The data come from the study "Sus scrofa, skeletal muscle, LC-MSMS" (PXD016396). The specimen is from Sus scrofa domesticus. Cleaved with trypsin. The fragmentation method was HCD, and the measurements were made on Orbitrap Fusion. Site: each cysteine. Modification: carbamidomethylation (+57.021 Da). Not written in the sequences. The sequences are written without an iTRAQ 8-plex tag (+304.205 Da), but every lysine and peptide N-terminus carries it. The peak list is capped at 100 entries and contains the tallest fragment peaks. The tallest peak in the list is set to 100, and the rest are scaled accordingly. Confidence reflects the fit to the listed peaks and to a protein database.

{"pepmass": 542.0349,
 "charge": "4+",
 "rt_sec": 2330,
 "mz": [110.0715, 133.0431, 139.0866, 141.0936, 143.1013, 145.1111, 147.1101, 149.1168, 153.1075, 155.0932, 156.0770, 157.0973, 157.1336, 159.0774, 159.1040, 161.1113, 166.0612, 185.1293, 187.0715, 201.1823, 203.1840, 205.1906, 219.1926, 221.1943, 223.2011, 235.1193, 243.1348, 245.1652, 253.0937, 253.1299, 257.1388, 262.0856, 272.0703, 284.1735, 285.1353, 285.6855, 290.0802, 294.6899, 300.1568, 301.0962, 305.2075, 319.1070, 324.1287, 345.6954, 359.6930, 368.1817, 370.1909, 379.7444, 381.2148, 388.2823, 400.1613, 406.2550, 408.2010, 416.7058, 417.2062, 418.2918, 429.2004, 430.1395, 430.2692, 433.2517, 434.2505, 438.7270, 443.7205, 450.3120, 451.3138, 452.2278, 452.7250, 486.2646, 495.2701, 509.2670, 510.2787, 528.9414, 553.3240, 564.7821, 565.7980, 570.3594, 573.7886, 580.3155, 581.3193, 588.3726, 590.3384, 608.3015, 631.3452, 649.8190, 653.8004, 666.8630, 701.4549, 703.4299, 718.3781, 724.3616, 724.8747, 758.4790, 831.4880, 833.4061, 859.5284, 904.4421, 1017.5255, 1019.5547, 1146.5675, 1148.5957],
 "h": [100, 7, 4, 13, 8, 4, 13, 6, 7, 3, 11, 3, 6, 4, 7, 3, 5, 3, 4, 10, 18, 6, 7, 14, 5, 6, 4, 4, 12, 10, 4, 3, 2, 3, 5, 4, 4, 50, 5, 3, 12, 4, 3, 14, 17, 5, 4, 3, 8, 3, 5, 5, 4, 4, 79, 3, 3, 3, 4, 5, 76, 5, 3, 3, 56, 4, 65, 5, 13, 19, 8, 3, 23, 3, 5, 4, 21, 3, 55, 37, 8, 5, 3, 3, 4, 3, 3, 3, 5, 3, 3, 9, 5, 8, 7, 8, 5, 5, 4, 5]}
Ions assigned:
y1+ 451.3138
y2+ 588.3726
y2++ 294.6899
y3+ 701.4549
y4+ 758.4790
y4++ 379.7444
y5+ 859.5284
y5++ 430.2692
y6+ 1019.5547
y6++ 510.2787
y7+ 1148.5957
y8++ 631.3452
y9++ 666.8630
y11+++ 528.9414
b1+ 434.2505
b2+ 581.3193
b3+ 718.3781
b3++ 359.6930
b4+ 833.4061
b4++ 417.2062
b5+ 904.4421
b5++ 452.7250
b6+ 1017.5255
b6++ 509.2670
b7+ 1146.5675
b7++ 573.7886
b8++ 653.8004
y2-H2O+ 570.3594
y7-H2O++ 565.7980
b4-H2O++ 408.2010
b5-H2O++ 443.7205
b7-H2O++ 564.7821
a1+ 406.2550
a2+ 553.3240
int(AI-CO) 157.1336
int(TG) 159.0774
int(AI) 185.1293
int(DA) 187.0715
int(IE) 243.1348
int(HD) 253.0937
int(FH-CO) 257.1388
int(CT) 262.0856
int(EC-H2O) 272.0703
int(FH) 285.1353
int(EC) 290.0802
int(CTG-H2O) 301.0962
int(CTG) 319.1070
int(HDA) 324.1287
int(FHD) 400.1613
immonium H 110.0715
immonium C(cam) 133.0431
Assignment: EFHDAIECTGIHK
Conf.: 99%
Modified residues: only the fixed ones; Theoretical neutral mass: 2164.1196 Da; Intensity explained: 72%; Backbone bonds with an ion: 12 of 12; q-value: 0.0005; Observed mass: 2164.110 Da